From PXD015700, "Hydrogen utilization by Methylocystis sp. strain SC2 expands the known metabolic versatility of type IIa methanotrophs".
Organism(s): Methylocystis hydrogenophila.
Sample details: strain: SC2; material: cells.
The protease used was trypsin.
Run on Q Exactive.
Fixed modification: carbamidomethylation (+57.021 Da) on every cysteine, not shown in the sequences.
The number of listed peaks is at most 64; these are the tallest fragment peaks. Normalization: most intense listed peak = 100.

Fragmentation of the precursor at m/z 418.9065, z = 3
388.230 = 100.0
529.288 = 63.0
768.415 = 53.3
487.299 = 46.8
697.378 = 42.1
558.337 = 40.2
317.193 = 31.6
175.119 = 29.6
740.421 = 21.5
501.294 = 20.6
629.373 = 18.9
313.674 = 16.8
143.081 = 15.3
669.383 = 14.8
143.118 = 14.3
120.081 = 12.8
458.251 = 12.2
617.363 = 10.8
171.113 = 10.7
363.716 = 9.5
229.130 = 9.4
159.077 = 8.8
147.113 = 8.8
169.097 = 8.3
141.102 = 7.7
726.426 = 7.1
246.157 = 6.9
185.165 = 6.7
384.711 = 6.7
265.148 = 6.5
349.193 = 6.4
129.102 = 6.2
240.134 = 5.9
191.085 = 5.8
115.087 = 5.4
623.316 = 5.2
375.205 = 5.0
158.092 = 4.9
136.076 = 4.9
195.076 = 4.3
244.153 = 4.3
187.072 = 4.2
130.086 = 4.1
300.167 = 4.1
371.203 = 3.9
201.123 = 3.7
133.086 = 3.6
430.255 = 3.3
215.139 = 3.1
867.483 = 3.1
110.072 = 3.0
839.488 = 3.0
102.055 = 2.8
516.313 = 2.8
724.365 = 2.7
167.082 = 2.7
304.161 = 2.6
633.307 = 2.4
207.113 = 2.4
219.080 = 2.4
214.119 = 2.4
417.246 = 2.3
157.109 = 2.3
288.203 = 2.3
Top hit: RPGFAPAAVAAAR (prob. 99%)
PTMs: none | Chemical formula: C56H91N19O14 | Intensity explained: 86% | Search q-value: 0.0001 | Observed mass: 1253.698 Da | Stretches of unproven order: R1-F4
Assignments: 388.230 (y4); 529.288 (b5); 768.415 (b8); 487.299 (y5); 697.378 (b7); 558.337 (y6); 317.193 (y3); 175.119 (y1); 740.421 (a8); 501.294 (a5); 629.373 (y7); 313.674 (b6 2+); 143.081 (int(AA)); 669.383 (a7); 143.118 (int(AV-CO)); 120.081 (imm(F)); 458.251 (b4); 171.113 (int(AV)); 363.716 (y8 2+); 229.130 (y2-NH3); 169.097 (int(AP)); 141.102 (int(AP-CO)); 726.426 (y8); 246.157 (y2); 384.711 (b8 2+); 265.148 (b5 2+); 349.193 (b7 2+); 240.134 (int(APA)); 115.087 (int(AA-CO)); 158.092 (y1-NH3); 244.153 (y5 2+); 300.167 (y3-NH3); 371.203 (y4-NH3); 430.255 (a4); 867.483 (b9); 839.488 (a9); 214.119 (int(AAA)); 157.109 (y1-H2O)